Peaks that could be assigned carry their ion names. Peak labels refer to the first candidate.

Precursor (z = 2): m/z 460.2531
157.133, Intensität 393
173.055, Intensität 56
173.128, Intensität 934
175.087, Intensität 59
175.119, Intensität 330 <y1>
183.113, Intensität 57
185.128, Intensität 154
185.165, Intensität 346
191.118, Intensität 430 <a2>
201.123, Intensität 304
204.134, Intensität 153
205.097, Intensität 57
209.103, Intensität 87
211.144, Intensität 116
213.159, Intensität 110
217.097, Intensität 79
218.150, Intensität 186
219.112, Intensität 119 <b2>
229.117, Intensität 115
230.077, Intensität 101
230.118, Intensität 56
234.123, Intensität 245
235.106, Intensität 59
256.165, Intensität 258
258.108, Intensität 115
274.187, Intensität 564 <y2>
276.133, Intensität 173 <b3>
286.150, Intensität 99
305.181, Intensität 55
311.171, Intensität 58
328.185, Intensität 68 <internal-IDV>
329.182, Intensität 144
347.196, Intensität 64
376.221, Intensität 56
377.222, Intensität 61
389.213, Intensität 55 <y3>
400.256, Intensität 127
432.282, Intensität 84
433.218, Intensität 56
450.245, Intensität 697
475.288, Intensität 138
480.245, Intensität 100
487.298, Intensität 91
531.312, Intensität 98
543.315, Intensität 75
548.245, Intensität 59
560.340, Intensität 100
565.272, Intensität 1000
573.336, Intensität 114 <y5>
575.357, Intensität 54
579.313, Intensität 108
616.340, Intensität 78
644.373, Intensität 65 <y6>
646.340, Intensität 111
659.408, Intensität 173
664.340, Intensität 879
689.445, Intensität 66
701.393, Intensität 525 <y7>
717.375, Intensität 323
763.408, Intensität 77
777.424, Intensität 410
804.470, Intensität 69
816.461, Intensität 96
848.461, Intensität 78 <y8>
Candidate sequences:
- AFGAAIDVR, 95%
PTMs: none
Elemental formula: C41H66N12O12
Explained intensity: 21%
Cleavages seen: 7 of 8
Stretches of unproven order: A5-I6
Another precursor seems to contribute: AALVDFQR, charge 2, m/z 460.25; its peaks: 256.17: b3 | 450.25: y3 | 565.27: y4 | 664.34: y5 | 777.42: y6

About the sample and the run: The study covers Alteromonas macleodii and Ruegeria pomeroyi DSS-3. The sample: strain: DSS-3; material: cells; medium: acetate. The peptides come from proteins digested with trypsin. MS instrument: Orbitrap Fusion.